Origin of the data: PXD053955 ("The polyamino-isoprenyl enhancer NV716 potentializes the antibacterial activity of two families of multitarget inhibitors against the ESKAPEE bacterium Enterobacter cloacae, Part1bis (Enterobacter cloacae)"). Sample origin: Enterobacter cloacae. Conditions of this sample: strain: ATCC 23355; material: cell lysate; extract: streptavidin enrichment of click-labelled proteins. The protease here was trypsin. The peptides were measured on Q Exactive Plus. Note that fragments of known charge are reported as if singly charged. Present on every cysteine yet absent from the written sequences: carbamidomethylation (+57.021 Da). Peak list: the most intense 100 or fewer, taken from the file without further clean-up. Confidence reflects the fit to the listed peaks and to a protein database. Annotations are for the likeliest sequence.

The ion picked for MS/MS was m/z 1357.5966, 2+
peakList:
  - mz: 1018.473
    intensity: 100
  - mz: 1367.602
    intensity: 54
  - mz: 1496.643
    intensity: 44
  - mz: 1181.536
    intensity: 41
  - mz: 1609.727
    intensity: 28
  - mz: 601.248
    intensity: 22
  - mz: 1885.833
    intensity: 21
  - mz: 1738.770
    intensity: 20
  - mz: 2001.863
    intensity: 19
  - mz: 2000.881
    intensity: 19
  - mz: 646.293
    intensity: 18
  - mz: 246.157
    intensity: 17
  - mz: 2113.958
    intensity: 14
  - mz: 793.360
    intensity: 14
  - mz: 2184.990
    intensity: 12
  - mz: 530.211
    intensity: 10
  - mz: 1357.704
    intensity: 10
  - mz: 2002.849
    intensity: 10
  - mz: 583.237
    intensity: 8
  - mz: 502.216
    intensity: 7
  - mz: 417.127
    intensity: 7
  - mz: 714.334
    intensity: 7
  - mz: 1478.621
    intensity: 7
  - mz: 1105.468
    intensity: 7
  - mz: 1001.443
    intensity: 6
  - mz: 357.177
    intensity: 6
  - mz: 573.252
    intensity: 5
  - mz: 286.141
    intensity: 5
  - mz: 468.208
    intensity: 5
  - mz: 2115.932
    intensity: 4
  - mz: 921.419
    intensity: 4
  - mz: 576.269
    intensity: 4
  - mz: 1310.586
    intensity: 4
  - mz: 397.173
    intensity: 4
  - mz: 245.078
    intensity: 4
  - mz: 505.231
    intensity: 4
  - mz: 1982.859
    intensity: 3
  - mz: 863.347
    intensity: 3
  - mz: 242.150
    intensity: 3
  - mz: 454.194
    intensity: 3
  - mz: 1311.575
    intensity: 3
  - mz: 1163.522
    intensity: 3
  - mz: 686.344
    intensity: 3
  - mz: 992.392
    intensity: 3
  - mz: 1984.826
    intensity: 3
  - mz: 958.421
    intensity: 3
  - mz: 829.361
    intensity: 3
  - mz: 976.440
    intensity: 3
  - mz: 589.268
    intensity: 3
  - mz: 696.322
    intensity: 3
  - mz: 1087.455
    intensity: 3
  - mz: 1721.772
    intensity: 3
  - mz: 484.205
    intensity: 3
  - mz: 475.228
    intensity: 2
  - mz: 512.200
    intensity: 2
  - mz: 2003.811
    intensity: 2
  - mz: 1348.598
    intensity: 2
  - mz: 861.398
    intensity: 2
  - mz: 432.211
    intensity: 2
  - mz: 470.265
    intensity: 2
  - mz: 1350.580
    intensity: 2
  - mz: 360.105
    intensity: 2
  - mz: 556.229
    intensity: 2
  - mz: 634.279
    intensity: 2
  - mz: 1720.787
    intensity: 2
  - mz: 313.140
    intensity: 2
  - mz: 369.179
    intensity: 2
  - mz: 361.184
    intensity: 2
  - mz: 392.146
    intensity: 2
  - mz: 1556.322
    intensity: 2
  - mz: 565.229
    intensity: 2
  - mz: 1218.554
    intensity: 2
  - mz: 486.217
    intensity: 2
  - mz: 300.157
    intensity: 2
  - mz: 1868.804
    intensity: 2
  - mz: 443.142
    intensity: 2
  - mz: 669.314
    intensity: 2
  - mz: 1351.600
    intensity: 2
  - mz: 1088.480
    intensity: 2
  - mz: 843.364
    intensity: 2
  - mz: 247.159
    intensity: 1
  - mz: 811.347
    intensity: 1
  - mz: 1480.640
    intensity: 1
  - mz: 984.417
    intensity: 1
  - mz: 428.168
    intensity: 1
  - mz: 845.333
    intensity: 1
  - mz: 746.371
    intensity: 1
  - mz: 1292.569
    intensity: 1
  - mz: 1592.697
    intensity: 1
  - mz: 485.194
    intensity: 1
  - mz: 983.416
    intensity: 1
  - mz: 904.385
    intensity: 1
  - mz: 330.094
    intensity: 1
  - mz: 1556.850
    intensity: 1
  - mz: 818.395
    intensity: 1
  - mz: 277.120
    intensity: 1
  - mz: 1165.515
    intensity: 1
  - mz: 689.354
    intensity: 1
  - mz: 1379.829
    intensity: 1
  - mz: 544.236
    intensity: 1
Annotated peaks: 242.15 (int. GLA); 245.08 (b2); 246.16 (y2); 247.16 (y2 isotope); 277.12 (int. FE); 286.14 (int. DGL); 300.16 (int. AID); 357.18 (int. DGLA); 360.11 (b3); 361.18 (y3); 392.15 (int. DFE); 417.13 (b4); 475.23 (y4); 502.22 (a5); 505.23 (int. IDFE); 512.20 (b5-H2O); 530.21 (b5); 573.25 (a6); 583.24 (b6-H2O); 589.27 (y5); 601.25 (b6); 646.29 (y6); 696.32 (b7-H2O); 714.33 (b7); 793.36 (y7); 811.35 (b8-H2O); 829.36 (b8); 921.42 (y8); 958.42 (b9-H2O); 1001.44 (y9-NH3); 1018.47 (y9); 1087.46 (b10-H2O); 1105.47 (b10); 1163.52 (y10-H2O); 1181.54 (y10); 1218.55 (b11); 1292.57 (y11-H2O); 1310.59 (y11); 1348.60 (prec-H2O^2+); 1350.58 (y12-NH3); 1367.60 (y12); 1478.62 (y13-H2O); 1496.64 (y13); 1592.70 (y14-NH3); 1609.73 (y14); 1738.77 (y15); 1868.80 (y16-NH3); 1885.83 (y16); 1982.86 (y17-H2O); 2000.88 (y17); 2113.96 (y18); 2184.99 (y19)
Match: DEDGLAIDFEIEGEYPQFGNNDAR, 0.99
Mods: none | Chemical formula: C117H168N30O45 | Mass error: +0.2 ppm | Cleavages seen: 21 of 23 | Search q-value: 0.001 | Stretches of unproven order: D1-E2, A23-R24